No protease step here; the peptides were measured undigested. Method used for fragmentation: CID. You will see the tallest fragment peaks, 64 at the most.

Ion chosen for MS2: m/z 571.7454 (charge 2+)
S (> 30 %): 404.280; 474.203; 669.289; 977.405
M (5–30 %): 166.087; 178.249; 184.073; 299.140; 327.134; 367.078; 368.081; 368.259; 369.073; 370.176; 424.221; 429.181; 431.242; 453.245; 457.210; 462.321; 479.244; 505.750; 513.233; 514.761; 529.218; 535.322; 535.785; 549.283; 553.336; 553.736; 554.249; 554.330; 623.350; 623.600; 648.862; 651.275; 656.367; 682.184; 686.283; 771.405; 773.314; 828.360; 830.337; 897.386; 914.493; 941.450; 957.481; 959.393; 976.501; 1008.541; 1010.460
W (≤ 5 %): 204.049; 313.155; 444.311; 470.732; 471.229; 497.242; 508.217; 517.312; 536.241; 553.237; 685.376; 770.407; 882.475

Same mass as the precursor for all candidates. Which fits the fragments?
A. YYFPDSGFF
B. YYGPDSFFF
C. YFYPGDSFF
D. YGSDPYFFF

Answer: A

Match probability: 99%
Fragment ions: 166.087 y1+ +F, 313.155 y2+ +F, 370.176 y3+ +G, 457.210 y4+ +S, 669.289 y6+ +PD, 327.134 b2+ +YY, 474.203 b3+ +F, 686.283 b5+ +PD, 773.314 b6+ +S, 830.337 b7+ +G, 977.405 b8+ +F, 651.275 y6-H2O+, 959.393 b8-H2O+, 299.140 a2+